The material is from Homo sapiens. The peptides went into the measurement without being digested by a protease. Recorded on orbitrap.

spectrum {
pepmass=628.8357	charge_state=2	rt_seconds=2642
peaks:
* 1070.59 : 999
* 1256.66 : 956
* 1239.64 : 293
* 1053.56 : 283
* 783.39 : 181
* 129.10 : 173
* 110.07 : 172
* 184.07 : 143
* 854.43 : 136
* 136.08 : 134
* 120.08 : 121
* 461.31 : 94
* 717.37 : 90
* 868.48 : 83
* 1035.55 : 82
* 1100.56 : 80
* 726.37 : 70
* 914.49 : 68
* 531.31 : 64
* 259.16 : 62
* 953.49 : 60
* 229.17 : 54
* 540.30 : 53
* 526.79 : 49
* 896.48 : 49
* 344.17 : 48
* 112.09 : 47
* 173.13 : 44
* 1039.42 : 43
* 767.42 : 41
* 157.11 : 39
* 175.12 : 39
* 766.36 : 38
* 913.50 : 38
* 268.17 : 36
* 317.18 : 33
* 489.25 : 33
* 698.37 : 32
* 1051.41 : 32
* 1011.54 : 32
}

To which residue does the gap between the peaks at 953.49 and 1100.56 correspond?
It works out to 147.07, which fits phenylalanine (F) (residue mass 147.07).

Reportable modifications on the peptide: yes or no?
No modification to report.

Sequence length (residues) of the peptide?
The peptide is 10 residues long.

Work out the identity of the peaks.
531.31 → y4
717.37 → y6 +GE
854.43 → y7 +H
953.49 → y8 +V
1100.56 → y9 +F
540.30 → b4
726.37 → b6 +GE
783.39 → b7 +G
896.48 → b8 +L
526.79 → b9++ +R
344.17 → y2-NH3
766.36 → b7-NH3
1035.55 → b9-NH3
698.37 → a6
868.48 → a8
1256.66 → precursor
110.07 → H immonium
112.09 → R-NH3 immonium
120.08 → F immonium

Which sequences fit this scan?
1. RFVHGEGLRW [0.99]

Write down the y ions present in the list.
y4, y6, y7, y8 and y9.

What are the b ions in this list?
b4, b6, b7, b8 and b9.

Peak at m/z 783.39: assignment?
What appears at m/z 783.39 is b7, namely the first 7 residues (RFVHGEG), charge 1+.